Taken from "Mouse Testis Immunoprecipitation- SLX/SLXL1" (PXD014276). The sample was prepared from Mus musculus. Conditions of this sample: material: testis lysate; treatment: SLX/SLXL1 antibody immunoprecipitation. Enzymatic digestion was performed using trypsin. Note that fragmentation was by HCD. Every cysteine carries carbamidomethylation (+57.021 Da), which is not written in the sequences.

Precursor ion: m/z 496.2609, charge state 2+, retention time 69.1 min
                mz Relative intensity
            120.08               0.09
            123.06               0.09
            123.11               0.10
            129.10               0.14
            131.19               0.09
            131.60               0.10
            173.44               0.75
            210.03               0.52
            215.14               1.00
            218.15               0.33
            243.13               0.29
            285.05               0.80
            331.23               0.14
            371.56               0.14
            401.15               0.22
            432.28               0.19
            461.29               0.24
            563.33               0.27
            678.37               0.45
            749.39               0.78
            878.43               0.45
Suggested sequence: LEADMTLAK (prob. 0.99)
PTMs: none
Elemental formula: C42H74N10O15S
Monoisotopic mass: 990.5056 Da
Explained intensity: 50%
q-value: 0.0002
Organism: Mus musculus
Residues the ladder does not order: A3-D4, A8-K9
Peak assignments:
* 129.10 = y1-H2O
* 215.14 = a2
* 218.15 = y2
* 243.13 = b2
* 331.23 = y3
* 432.28 = y4
* 563.33 = y5
* 749.39 = y7
* 878.43 = y8